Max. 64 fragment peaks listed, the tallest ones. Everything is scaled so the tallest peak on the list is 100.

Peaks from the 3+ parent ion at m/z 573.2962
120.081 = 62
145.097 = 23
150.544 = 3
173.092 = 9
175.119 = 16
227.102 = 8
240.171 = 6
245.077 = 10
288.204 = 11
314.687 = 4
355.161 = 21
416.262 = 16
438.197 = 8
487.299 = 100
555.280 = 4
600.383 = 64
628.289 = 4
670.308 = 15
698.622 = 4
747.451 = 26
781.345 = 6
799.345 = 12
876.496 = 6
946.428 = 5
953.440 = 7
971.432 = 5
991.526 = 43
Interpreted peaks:
y1 175.119
y2 288.204
y3 416.262
y4 487.299
y5 600.383
y6 747.451
y7 876.496
y8 991.526
b2 173.092
b6 628.289
b9 971.432
a2 145.097
int(PE) 227.102
int(DE) 245.077
int(PEQ) 355.161
int(PEQTV) 555.280
int(PEQTVD) 670.308
immonium F 120.081
Shortlist:
#1 TAPEQTVDEFLAQLR | 0.99
Mods: none; Elemental formula: C75H120N20O26; Order not fixed by the main ion series: T1-A2, P3-T6

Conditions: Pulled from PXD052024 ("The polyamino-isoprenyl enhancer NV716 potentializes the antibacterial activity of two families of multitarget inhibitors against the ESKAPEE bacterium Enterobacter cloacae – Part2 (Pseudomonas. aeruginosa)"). The sample was prepared from Pseudomonas aeruginosa BWHPSA046. Sample conditions: strain: PAO1; material: total cell lysate; extract: streptavidin enrichment of desthiobiotin-clicked proteins. Protein cleavage by trypsin. Run on Q Exactive Plus. Fragment peaks have been charge-reduced to 1+ wherever their charge could be determined.